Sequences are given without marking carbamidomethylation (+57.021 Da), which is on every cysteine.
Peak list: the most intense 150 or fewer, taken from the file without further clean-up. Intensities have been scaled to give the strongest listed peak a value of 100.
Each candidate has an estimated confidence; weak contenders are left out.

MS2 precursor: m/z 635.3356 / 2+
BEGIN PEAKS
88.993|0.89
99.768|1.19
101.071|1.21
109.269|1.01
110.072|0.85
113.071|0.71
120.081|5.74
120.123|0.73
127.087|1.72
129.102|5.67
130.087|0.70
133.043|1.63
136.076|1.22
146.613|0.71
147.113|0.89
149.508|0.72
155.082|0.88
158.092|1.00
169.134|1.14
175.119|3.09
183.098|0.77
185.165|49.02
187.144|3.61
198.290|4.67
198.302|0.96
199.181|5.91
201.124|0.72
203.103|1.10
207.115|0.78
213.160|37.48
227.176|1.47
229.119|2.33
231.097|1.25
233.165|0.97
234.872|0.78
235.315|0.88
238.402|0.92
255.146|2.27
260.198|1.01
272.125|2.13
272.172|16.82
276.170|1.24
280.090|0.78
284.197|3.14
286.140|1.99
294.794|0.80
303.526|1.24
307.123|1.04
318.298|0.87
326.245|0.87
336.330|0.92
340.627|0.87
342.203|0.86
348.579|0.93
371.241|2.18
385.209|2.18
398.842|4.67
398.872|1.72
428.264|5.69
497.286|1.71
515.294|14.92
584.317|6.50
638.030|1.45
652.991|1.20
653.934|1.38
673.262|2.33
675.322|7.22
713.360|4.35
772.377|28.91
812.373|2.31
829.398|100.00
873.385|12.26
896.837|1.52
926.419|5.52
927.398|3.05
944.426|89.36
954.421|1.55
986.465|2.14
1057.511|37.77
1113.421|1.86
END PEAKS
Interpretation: VLIDGPCSGVPR - 99%
Monoisotopic mass: 1268.6547 Da
Bonds covered: 10 of 11
Protein match: Large ribosomal subunit protein eL14 (Q15ER7)
Position in protein: 37-48
Precursor neutral mass: 1268.657 Da
Fragment assignments:
y1 +R	175.119
y2 +P	272.172
y3 +V	371.241
y4 +G	428.264
y5 +S	515.294
y6 +C	675.322
y7 +P	772.377
y8 +G	829.398
y9 +D	944.426
y10 +I	1057.511
b2 +VL	213.160
b3 +I	326.245
y1-NH3	158.092
y2-NH3	255.146
y5-H2O	497.286
y8-NH3	812.373
y9-H2O	926.419
y9-NH3	927.398
a2	185.165
int(GP-CO)	127.087
int(GP)	155.082
int(LI-CO)	199.181
int(ID-CO)	201.124
int(LI)	227.176
int(ID)	229.119
int(IDG)	286.140
int(LID)	342.203
immonium C(cam)	133.043

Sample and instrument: In terms of species, the sample is from Schistosoma mansoni. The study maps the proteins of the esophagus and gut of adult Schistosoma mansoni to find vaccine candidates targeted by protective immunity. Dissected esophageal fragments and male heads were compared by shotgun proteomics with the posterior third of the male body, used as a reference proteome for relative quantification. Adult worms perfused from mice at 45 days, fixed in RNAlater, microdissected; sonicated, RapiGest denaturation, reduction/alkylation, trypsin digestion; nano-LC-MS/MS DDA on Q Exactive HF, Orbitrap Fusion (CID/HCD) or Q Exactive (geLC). The sample: material: esophageal fragment; time: adult, 45 days after mouse infection. Proteolytic enzyme: trypsin.